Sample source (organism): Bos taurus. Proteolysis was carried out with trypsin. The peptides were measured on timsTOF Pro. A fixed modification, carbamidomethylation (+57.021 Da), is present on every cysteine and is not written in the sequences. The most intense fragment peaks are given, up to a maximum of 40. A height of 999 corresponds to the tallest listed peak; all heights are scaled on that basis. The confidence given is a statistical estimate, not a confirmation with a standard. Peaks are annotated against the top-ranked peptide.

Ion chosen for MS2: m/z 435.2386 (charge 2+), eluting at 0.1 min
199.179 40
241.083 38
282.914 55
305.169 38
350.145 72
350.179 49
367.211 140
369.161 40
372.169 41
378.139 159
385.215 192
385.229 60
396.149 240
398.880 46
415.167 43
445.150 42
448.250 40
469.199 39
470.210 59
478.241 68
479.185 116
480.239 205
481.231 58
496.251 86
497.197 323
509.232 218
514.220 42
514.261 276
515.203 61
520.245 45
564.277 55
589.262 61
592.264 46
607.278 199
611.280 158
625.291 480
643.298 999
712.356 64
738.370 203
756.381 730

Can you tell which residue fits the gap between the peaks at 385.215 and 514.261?
Gap: 129.046 | Match: glutamate (E) | Residue mass: 129.043

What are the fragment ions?
385.215 = y(3); 514.261 = y(4); 643.298 = y(5); 756.381 = y(6); 367.211 = y(3)-H2O; 496.251 = y(4)-H2O; 625.291 = y(5)-H2O; 738.370 = y(6)-H2O; 199.179 = a(2); 378.139 = int(EEH-H2O); 396.149 = int(EEH); 497.197 = int(EEHT); 509.232 = int(LEEH)

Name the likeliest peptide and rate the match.
LLEEHTK
Reliability: 0.98

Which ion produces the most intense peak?
You are looking at y(5) at m/z 643.298, which corresponds to the last 5 residues (EEHTK), charge 1+.